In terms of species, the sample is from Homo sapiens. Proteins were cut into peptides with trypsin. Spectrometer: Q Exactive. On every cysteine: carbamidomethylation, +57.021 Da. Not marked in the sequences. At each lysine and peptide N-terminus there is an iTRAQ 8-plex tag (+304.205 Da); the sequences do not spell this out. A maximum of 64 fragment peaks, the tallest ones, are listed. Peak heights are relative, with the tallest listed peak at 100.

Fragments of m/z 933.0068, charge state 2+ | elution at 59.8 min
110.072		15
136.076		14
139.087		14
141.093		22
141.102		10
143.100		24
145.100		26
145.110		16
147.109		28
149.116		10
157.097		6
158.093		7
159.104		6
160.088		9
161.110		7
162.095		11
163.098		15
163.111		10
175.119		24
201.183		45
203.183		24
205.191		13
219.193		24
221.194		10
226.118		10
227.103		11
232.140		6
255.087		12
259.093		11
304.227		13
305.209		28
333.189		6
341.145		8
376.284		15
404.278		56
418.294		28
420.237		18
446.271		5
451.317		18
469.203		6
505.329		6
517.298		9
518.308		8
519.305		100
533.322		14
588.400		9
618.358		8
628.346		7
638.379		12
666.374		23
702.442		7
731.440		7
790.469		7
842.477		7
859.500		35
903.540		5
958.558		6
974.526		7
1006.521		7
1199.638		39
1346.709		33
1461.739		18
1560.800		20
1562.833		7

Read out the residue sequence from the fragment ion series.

Neutral mass 1863.999 Da (precursor m/z 933.0068, 2+).

y series (read from the C-terminus; start 19.018, water plus a proton):
y1 175.119: +156.101 = R
y2 232.140: +57.021 = G
y3 333.189: +101.049 = T
y4 446.271: +113.082 = L/I
y6 618.358: +172.087 = a gap that fits A + T (order open)
y7 731.440: +113.082 = L/I
y8 859.500: +128.060 = Q
y9 974.526: +115.026 = D
y11 1199.638: +225.112 = a gap that fits P + Q (order open)
y12 1346.709: +147.071 = F
y13 1461.739: +115.030 = D
The gap from the last y ion to the whole peptide (MH+) is 403.27, which corresponds to V with the terminal +304.21

From the N-terminus, the b series, with one proton (1.007) as its origin:
b1 404.278: +403.271 = V with the terminal +304.21
b2 519.305: +115.027 = D
b3 666.374: +147.069 = F
b 1006.521: +340.147 = a stretch of undetermined residues

Sequence with mass gaps: VDF(225.112 Da)DQL(172.087 Da)LTGR. L stands for leucine or isoleucine, which have the same mass.

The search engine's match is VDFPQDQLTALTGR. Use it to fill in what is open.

- PQ: calculated 225.111, observed 225.112
- TA: calculated 172.085, observed 172.087
Total: 1864.000 Da calculated, 1863.999 Da from the precursor.

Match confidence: 99%
Labelled peaks: 158.093 [y(1)-NH3], 175.119 [y(1)], 232.140 [y(2)], 333.189 [y(3)], 341.145 [internal-PQD], 376.284 [a(1)], 404.278 [b(1)], 446.271 [y(4)], 469.203 [internal-PQDQ], 519.305 [b(2)], 618.358 [y(6)], 638.379 [a(3)], 666.374 [b(3)], 731.440 [y(7)], 842.477 [y(8)-NH3], 859.500 [y(8)], 974.526 [y(9)], 1006.521 [b(6)], 1199.638 [y(11)], 1346.709 [y(12)], 1461.739 [y(13)]